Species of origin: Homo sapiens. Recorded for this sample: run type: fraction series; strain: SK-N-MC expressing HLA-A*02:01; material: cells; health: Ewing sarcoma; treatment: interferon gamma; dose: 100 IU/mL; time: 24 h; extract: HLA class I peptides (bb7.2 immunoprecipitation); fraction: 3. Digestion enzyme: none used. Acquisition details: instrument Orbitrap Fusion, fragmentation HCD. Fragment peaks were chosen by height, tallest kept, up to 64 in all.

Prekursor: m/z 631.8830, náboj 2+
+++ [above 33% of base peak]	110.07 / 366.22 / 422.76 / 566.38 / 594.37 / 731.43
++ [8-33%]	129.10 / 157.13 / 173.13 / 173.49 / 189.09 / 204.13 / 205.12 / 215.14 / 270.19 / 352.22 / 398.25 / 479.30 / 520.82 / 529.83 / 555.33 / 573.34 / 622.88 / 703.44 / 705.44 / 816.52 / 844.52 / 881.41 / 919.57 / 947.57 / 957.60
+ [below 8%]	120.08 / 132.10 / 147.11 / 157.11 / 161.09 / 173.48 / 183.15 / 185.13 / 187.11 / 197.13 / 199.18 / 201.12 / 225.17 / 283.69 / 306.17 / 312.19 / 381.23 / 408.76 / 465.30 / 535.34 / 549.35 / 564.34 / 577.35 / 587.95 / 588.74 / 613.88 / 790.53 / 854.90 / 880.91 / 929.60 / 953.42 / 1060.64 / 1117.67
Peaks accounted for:
y2: 205.12
y3: 306.17
b2: 270.19
b3: 398.25
b5: 594.37
b6: 731.43
b6(2+): 366.22
b7: 844.52
b7(2+): 422.76
b8: 957.60
b8(2+): 479.30
b9(2+): 529.83
b10(2+): 573.34
y2-H2O: 187.11
b3-NH3: 381.23
b5-NH3: 577.35
b9-H2O(2+): 520.82
b10-H2O(2+): 564.34
a5: 566.38
a6: 703.44
a7: 816.52
a8: 929.60
parent-H2O(2+): 622.88
int TS-CO: 161.09
int TS: 189.09
int PV: 197.13
int LT: 215.14
Imm-H: 110.07
Plausible peptides: {"RIQPVHILTSV": "99%"}
Modified residues: none | Formula: C57H99N17O15 | Matched intensity: 71% | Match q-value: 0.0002 | Species: Homo sapiens | Measured neutral mass: 1261.751 Da | Stretches of unproven order: R1-I2, P4-V5